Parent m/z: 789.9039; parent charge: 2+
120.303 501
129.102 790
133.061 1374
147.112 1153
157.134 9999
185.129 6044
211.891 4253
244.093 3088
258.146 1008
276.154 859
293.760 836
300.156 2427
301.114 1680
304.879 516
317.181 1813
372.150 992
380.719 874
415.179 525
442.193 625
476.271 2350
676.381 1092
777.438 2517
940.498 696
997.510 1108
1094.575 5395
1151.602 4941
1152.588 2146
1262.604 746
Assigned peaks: 147.11 is y1, 276.15 is y2, 476.27 is y4, 676.38 is y6, 777.44 is y7, 940.50 is y8, 997.51 is y9, 1094.58 is y10, 1151.60 is y11, 185.13 is b2, 300.16 is b3, 129.10 is y1-H2O, 258.15 is y2-H2O, 1262.60 is y12-NH3, 157.13 is a2, 244.09 is int(DQ), 301.11 is int(DQG)
Match: AIDQGPGYTSISLEK
Conf.: 99%
Other candidates: none close
Mods: none
Calculated monoisotopic mass: 1577.7937 Da
Precursor mass error: -0.3 ppm
Bond coverage: 11 of 14
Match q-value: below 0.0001
Taxon: Bacillus subtilis

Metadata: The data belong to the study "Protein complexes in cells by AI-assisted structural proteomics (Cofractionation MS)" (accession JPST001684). Sample species: Bacillus subtilis subsp. subtilis str. 168. Sample details: strain: 168. Cleavage enzyme: trypsin. MS used: Q Exactive.